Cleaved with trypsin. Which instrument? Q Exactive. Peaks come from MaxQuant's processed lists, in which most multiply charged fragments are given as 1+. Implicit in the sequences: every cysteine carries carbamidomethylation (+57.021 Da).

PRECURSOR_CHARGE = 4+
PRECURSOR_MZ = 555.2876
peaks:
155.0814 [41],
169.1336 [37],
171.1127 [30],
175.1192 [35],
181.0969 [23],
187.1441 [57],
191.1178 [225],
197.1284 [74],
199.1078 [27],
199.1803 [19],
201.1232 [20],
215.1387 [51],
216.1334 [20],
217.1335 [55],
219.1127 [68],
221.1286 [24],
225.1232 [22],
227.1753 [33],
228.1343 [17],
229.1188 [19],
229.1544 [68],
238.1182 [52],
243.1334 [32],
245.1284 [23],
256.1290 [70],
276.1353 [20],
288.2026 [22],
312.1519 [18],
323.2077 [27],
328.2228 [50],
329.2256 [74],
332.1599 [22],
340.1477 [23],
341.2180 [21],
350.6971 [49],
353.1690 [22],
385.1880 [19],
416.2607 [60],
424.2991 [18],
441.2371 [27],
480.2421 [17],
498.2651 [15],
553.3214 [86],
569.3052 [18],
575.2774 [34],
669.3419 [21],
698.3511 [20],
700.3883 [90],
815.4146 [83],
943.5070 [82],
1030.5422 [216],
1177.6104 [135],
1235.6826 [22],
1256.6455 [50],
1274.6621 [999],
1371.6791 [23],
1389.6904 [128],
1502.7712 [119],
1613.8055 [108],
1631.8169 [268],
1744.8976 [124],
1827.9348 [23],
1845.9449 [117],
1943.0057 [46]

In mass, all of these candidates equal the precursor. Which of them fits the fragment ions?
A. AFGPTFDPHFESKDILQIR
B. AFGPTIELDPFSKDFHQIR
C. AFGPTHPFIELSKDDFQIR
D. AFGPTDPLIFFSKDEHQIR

AFGPTIELDPFSKDFHQIR, option B.

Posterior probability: 0.99
Ion assignments:
  155.0814 int(GP)
  171.1127 int(PT-CO)
  175.1192 y1
  181.0969 int(PT-H2O)
  187.1441 int(TI-CO)
  191.1178 a2
  197.1284 int(TI-H2O)
  199.1078 int(PT)
  201.1232 int(LD-CO)
  215.1387 int(TI)
  216.1334 int(SK)
  217.1335 int(PF-CO)
  219.1127 b2
  225.1232 int(IE-H2O)
  229.1188 int(LD)
  238.1182 int(GPT-H2O)
  243.1334 int(IE)
  245.1284 int(PF)
  256.1290 int(GPT)
  276.1353 b3
  288.2026 y2
  332.1599 int(PFS)
  350.6971 y5^2
  416.2607 y3
  441.2371 int(PTIE)
  553.3214 y4
  569.3052 b6-H2O
  669.3419 int(PTIELD)
  698.3511 b7-H2O
  700.3883 y5
  815.4146 y6
  943.5070 y7
  1030.5422 y8
  1177.6104 y9
  1256.6455 y10-H2O
  1274.6621 y10
  1371.6791 y11-H2O
  1389.6904 y11
  1502.7712 y12
  1613.8055 y13-H2O
  1631.8169 y13
  1744.8976 y14
  1827.9348 y15-H2O
  1845.9449 y15
  1943.0057 y16